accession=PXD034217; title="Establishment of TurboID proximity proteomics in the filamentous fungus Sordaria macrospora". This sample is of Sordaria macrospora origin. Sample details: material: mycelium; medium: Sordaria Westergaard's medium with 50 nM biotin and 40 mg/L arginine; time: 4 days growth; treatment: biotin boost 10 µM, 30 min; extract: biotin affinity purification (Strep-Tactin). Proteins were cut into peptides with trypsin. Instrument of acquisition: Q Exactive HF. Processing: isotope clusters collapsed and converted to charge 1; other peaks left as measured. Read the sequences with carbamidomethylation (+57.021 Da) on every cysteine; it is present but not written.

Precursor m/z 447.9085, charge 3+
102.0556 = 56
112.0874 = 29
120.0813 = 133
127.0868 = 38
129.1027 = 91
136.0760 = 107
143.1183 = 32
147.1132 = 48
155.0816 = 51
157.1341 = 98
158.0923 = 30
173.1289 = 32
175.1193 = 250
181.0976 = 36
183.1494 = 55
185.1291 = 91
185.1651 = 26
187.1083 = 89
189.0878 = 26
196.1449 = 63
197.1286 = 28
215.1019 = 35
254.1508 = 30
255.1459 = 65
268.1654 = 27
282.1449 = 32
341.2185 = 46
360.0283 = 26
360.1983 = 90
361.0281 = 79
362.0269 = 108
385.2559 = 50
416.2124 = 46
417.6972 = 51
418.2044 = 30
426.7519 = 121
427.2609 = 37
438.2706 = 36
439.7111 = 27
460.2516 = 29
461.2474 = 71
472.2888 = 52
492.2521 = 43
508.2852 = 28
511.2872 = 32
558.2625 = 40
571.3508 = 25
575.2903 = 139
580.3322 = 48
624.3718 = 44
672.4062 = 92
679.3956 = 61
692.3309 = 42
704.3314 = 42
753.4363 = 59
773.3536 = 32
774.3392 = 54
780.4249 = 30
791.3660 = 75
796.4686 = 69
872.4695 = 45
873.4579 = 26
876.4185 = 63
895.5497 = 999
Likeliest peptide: LAVGPLSENTGQR, firm
Mods: none
Formula: C56H96N18O20
Monoisotopic mass: 1340.7048 Da
Explained intensity: 28%
Bond coverage: 9 of 12
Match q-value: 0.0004
Neutral mass: 1340.704 Da
Specificity: one end was not made by the enzyme
Peak assignments: y1 (175.1193) | y3 (360.1983) | y4 (461.2474) | y5 (575.2903) | y6 (704.3314) | y7 (791.3660) | b2 (185.1291) | b4 (341.2185) | b5 (438.2706) | y1-NH3 (158.0923) | y5-NH3 (558.2625) | y7-H2O (773.3536) | y7-NH3 (774.3392) | y9-H2O++ (492.2521) | a2 (157.1341) | int. VGP (254.1508) | int. GPL (268.1654) | Imm-E (102.0556) | Imm-R-NH3 (112.0874)